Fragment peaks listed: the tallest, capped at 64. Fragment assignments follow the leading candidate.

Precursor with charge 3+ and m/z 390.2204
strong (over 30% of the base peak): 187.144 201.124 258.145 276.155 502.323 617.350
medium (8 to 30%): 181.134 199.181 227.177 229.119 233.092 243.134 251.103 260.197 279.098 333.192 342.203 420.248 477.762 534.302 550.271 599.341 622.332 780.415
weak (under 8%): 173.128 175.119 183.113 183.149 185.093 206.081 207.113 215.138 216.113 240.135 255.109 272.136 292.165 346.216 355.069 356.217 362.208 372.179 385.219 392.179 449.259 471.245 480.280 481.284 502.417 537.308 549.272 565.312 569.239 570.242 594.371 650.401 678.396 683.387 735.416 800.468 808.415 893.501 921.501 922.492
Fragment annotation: 187.144 a2, 215.138 b2, 292.165 b5^2, 333.192 y2, 342.203 y6^2, 420.248 y7^2, 477.762 y8^2, 534.302 y9^2, 565.312 b5-H2O, 683.387 y6
Putative peptide: TLDRPPVGWK [99%]
PTMs: none | Calculated mass: 1167.6400 Da | Precursor mass error: -0.6 ppm | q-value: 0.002 | Observed mass: 1167.639 Da | Order taken from the database: P6-G8, W9-K10

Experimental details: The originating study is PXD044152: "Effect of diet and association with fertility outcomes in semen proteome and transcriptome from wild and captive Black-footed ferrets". The biological source of the sample is Mustela nigripes. Sample conditions: material: semen (pooled by diet group); method: C18 nanoLC 60 min, Orbitrap Exploris 480, data-dependent acquisition. Proteins were proteolysed with trypsin.